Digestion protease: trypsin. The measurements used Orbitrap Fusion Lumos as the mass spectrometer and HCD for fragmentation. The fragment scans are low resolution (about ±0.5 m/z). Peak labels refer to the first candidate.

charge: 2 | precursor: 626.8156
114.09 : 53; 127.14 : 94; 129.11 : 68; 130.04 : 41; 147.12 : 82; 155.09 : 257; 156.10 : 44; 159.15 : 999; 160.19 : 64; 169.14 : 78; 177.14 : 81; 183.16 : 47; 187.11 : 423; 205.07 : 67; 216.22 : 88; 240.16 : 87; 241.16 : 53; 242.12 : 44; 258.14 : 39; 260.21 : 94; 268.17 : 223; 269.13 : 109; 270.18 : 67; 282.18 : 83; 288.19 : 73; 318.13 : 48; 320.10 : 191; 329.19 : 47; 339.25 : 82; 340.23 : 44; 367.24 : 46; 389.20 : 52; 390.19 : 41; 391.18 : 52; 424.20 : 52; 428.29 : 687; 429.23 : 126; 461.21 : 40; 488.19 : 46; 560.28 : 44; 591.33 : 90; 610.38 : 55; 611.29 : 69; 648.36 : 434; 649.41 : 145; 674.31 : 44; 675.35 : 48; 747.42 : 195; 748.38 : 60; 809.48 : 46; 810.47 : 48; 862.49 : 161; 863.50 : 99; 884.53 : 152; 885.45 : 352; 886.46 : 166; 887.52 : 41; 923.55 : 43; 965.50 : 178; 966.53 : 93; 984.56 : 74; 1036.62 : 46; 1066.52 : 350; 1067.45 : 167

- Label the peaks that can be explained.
  y1 +K at 147.12; y4 +PAL at 428.29; y5 +Y at 591.33; y6 +G at 648.36; y7 +V at 747.42; y8 +D at 862.49; y9 +C at 965.50; y10 +T at 1066.52; b2 +SV at 187.11; b3 +T at 288.19; b4 +C at 391.18; y1-H2O at 129.11; b2-H2O at 169.14; b5-H2O at 488.19; a2 at 159.15; y2 or a3 at 260.21; y4 iso1 at 429.23; y6 iso1 at 649.41; y7 iso1 at 748.38; y8 iso1 at 863.50; y9 iso1 at 966.53; y10 iso1 at 1067.45

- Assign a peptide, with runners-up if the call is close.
  * SVTCDVGYPALK (99%)

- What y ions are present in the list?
  y1, y4, y5, y6, y7, y8, y9 and y10.

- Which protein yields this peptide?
  Integrin alpha-2 (Itga2, Q62469), residues 870 to 881.

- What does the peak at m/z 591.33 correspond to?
  The peak at m/z 591.33 is y5: the last 5 residues (YPALK), charge 1+.

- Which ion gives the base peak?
  m/z: 159.15 | Ion: a2 | Description: the first 2 residues (SV), charge 1+, minus CO